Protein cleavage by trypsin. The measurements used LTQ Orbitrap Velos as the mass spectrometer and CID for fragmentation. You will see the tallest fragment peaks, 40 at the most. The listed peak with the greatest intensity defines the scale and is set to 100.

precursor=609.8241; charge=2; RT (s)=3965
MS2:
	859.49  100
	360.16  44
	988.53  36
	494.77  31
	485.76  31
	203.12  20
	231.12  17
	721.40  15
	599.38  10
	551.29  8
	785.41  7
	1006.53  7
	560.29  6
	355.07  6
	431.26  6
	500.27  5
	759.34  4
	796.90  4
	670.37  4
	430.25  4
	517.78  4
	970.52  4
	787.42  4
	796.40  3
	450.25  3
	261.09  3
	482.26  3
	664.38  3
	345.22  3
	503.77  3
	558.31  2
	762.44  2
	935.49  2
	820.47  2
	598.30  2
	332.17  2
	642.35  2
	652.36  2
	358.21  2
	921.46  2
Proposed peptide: VMEPYPQ[Deamidated]ILK, fairly confident, 95%
Modified residues: deamidation on Q7
Elemental formula: C57H91N11O16S
Monoisotopic mass: 1217.6366 Da
Explained intensity: 74%
Residues whose order the peaks leave open: P6-K10
Marked peaks: 203.12 is a2; 231.12 is b2; 261.09 is int. ME; 332.17 is a3; 360.16 is b3; 430.25 is y7++; 485.76 is y8-H2O++; 494.77 is y8++; 560.29 is y9++; 599.38 is y5; 762.44 is y6; 859.49 is y7; 970.52 is y8-H2O; 988.53 is y8